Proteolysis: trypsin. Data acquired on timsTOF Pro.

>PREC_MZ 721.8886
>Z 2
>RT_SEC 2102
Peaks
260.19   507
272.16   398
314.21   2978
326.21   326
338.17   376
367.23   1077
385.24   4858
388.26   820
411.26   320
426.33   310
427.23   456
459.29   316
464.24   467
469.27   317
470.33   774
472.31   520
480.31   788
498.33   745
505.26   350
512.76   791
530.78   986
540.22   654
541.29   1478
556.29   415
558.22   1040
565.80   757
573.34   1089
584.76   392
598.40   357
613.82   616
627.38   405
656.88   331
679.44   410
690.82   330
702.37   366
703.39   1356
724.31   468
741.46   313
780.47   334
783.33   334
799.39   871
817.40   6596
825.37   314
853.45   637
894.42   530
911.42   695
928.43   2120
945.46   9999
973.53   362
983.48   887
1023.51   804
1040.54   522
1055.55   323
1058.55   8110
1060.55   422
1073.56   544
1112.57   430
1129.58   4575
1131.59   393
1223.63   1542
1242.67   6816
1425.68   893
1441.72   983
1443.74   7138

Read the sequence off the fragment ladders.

A neutral mass of 1441.763 Da follows from the precursor at m/z 721.8886 with charge 2+.

We read the y series from the C-terminus, starting from water plus a proton (19.018):
y2 260.19: +241.17 = a gap, perhaps K + L/I
y3 388.26: +128.07 = Q
y4 459.29: +71.03 = A
y5 573.34: +114.05 = N
y6 702.37: +129.03 = E
y7 817.40: +115.03 = D
y8 945.46: +128.06 = Q
y9 1058.55: +113.09 = L/I
y10 1129.58: +71.03 = A
y11 1242.67: +113.09 = L/I
The whole peptide (MH+) lies 200.10 above the last y ion, matching a gap, perhaps L/I + S, or T + V

Stepping through the b ions from the N-terminus, beginning from a proton (1.007):
b(n) 314.21: +313.20 = an unassigned stretch
b(n) 385.24: +71.03 = A
b(n) 498.33: +113.09 = L/I

From these steps alone: <gap 200.10>LALQDENAQ<gap 241.17>. L = Leu or Ile.

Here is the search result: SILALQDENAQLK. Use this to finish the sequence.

Gap 200.10 -> SI (200.116)
Gap 241.17 -> LK (241.179)
Peptide mass: 1441.778 Da (calculated).

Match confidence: 90%
Assignments:
| m/z | ion |
|---|---|
| 260.19 | y2 |
| 388.26 | y3 |
| 459.29 | y4 |
| 573.34 | y5 |
| 702.37 | y6 |
| 817.40 | y7 |
| 945.46 | y8 |
| 1058.55 | y9 |
| 1129.58 | y10 |
| 1242.67 | y11 |
| 314.21 | b3 |
| 385.24 | b4 |
| 498.33 | b5 |
| 799.39 | y7-H2O |
| 928.43 | y8-NH3 |
| 1040.54 | y9-H2O |
| 1112.57 | y10-NH3 |
| 556.29 | y10-H2O++ |
| 367.23 | b4-H2O |
| 480.31 | b5-H2O |
| 470.33 | a5 |